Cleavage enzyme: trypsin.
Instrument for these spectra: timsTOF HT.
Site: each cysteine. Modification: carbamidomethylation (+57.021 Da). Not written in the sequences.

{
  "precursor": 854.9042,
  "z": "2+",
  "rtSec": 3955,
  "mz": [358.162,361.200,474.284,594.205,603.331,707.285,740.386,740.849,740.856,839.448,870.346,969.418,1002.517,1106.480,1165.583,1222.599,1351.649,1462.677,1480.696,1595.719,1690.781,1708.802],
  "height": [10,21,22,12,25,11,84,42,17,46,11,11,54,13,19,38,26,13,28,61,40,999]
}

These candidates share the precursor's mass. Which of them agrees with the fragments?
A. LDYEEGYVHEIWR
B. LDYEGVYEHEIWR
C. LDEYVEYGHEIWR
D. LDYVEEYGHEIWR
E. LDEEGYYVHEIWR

LDEEGYYVHEIWR (E). b and y ions matched in the spectrum: 13 for A, 9 for B, 11 for C, 9 for D and 17 for E.

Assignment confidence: 99%
What each peak is: 358.162 b3; 361.200 y2; 474.284 y3; 603.331 y4; 707.285 b6; 740.386 y5; 740.849 y11^2; 839.448 y6; 870.346 b7; 969.418 b8; 1002.517 y7; 1106.480 b9; 1165.583 y8; 1222.599 y9; 1351.649 y10; 1462.677 y11-H2O; 1480.696 y11; 1595.719 y12; 1708.802 p